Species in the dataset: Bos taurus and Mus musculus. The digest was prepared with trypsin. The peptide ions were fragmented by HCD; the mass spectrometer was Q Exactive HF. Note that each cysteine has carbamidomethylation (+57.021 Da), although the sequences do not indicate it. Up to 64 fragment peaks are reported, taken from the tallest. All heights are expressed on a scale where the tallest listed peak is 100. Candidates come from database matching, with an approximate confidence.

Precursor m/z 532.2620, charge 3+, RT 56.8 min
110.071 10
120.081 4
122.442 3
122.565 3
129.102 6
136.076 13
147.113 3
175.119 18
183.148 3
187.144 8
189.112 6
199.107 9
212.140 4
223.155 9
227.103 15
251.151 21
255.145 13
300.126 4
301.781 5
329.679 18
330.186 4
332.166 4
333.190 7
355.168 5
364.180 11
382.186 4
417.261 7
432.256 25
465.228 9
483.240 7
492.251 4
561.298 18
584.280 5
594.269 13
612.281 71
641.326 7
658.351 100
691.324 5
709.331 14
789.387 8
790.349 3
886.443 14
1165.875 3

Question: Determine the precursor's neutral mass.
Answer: Taking the proton mass 1.00728 off the m/z and then multiplying by 3 gives 1593.764 Da.

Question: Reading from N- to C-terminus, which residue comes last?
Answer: Residue: arginine (R).

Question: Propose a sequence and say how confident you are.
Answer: {"HLMTEPPMPEVSAR": "very high, 99%"}

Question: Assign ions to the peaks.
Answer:
175.12: y1
333.19: y3
432.26: y4
561.30: y5
658.35: y6
329.68: y6++
789.39: y7
886.44: y8
492.25: y9++
251.15: b2
382.19: b3
483.24: b4
612.28: b5
709.33: b6
355.17: b6++
641.33: y6-NH3
364.18: b3-H2O
465.23: b4-H2O
594.27: b5-H2O
691.32: b6-H2O
223.16: a2
199.11: EP-CO internal
227.10: EP internal
110.07: imm. H